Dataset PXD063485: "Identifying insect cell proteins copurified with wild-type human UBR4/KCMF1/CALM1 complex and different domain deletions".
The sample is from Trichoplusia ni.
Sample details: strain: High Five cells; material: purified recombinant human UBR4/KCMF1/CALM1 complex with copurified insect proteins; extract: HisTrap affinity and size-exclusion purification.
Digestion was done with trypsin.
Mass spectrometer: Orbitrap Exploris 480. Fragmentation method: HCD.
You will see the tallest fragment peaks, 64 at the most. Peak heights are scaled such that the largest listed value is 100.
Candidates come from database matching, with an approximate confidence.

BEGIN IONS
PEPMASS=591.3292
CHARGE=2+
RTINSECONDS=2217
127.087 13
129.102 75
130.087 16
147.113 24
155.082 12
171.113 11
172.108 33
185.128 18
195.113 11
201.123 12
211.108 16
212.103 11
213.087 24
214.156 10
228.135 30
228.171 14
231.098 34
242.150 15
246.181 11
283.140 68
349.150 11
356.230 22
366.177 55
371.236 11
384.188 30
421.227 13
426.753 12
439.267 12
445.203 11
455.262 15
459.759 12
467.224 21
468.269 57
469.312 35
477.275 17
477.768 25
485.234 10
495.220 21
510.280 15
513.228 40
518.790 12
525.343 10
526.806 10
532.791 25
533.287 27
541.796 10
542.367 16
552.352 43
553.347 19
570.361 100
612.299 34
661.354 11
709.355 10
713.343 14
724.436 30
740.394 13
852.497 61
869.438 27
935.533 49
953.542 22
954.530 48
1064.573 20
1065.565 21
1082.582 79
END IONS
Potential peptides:
1) [+57.0215]-AVLKTSTNYK (moderate, 70%)
2) another sequence or form (very low, 30%)
Measured neutral mass: 1180.644 Da
Peak annotations: 147.113: y1 +K | 612.299: y5 | 713.343: y6 +T | 421.227: y7++ +K | 954.530: y8 +L | 477.768: y8++ | 228.135: b2 +[+57.0215]-AV | 469.312: b4 +LK | 570.361: b5 +T | 129.102: y1-H2O | 130.087: y1-NH3 | 518.790: y9-NH3++ | 552.352: b5-H2O | 542.367: a5